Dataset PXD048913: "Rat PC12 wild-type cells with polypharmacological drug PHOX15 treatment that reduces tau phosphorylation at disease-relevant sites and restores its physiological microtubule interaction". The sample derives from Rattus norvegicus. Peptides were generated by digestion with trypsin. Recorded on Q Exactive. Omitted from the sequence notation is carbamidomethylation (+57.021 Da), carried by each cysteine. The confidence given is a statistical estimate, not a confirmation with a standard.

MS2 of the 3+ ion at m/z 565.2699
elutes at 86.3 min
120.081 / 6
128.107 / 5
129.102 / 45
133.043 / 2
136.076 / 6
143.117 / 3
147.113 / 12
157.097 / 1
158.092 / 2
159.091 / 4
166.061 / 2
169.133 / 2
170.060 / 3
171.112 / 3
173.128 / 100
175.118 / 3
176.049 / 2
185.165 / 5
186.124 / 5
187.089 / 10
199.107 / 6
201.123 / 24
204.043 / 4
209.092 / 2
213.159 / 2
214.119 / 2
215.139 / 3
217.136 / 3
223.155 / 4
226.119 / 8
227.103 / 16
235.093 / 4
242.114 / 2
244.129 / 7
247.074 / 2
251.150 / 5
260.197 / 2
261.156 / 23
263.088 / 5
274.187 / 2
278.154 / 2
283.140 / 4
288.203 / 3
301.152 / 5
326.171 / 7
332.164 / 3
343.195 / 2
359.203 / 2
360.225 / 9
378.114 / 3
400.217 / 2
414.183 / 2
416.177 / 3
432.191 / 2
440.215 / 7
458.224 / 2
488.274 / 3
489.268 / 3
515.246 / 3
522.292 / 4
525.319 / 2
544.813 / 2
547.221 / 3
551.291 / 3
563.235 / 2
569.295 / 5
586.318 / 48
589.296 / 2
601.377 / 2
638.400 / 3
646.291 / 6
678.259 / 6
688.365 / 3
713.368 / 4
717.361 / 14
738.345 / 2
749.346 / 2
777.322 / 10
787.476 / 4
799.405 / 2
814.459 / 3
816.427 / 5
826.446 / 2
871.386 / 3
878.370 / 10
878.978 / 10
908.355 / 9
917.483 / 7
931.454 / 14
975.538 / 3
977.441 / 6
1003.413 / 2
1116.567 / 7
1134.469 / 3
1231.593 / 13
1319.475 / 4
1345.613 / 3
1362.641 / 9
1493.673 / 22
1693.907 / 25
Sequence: SIMMDGKDVMPEVNK (99%)
PTMs: none; Elemental formula: C70H120N18O24S3; Calculated mass: 1692.7885 Da; Bonds covered: 12 of 14; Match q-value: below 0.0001; Organism: Rattus norvegicus; Observed mass: 1692.788 Da; Residues whose order the peaks leave open: S1-I2, G6-K7
Ion assignments: 129.102 y1-H2O+ | 147.113 y1+ | 173.128 a2+ | 186.124 internal GK | 199.107 internal PE-CO | 201.123 b2+ | 209.092 internal PE-H2O | 214.119 internal VN | 227.103 internal PE | 235.093 internal MM-CO | 244.129 y2-NH3+ | 247.074 internal MD | 261.156 y2+ | 263.088 internal MM | 301.152 internal DGK | 326.171 internal PEV | 332.164 b3+ | 343.195 y3-NH3+ | 360.225 y3+ | 378.114 internal MMD | 400.217 internal GKDV | 416.177 internal DGKD | 432.191 internal MDGK | 440.215 internal PEVN | 489.268 y4+ | 569.295 y5-NH3+ | 586.318 y5+ | 717.361 y6+ | 738.345 y13-H2O++ | 799.405 y7-NH3+ | 816.427 y7+ | 878.370 b8+ | 931.454 y8+ | 977.441 b9+ | 1116.567 y10+ | 1231.593 y11+ | 1345.613 y12-NH3+ | 1362.641 y12+ | 1493.673 y13+